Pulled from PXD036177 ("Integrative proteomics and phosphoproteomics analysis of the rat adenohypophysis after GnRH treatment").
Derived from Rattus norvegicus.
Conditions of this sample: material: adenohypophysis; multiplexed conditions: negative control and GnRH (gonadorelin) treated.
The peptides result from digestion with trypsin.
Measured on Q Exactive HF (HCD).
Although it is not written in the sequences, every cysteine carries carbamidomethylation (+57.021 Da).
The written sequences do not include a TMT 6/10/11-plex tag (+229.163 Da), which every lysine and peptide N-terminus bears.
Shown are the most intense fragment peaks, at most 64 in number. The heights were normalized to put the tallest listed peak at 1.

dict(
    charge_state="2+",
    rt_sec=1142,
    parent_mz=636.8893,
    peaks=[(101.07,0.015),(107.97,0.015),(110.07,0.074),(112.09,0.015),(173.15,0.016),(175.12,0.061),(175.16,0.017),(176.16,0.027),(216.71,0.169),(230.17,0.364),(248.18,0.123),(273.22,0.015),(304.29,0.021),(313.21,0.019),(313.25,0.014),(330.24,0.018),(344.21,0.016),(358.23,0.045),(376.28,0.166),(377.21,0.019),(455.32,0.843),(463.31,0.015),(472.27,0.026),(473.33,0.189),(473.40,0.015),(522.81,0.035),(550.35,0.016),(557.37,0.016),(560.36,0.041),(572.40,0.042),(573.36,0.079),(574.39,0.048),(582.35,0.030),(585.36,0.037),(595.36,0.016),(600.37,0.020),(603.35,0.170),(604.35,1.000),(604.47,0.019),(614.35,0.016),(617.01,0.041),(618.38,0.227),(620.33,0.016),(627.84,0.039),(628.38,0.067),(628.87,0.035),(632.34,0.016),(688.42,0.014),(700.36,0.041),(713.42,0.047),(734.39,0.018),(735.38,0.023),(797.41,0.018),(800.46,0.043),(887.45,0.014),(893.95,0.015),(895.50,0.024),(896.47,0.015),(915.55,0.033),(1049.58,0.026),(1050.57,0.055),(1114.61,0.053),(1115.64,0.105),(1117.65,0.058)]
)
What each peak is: 376.28 -> y1 +K, 473.33 -> y2 +P, 560.36 -> y3 +S, 688.42 -> y4 +Q, 915.55 -> y6 +NL, 358.23 -> b1 +Q, 472.27 -> b2 +N, 585.36 -> b3 +L, 713.42 -> b4 +Q, 800.46 -> b5 +S, 455.32 -> y2-18, 330.24 -> a1, 557.37 -> a3, 628.38 -> precursor-17(2+), 101.07 -> immonium Q, 230.17 -> cleaved tag
Candidate: QNLQSPK
Assignment confidence: very strong
Chemical formula: C50[13C]8H99N13[15N]2O16; Theoretical neutral mass: 1271.7603 Da; Precursor mass error: +2.9 ppm; Share of listed intensity explained: 40%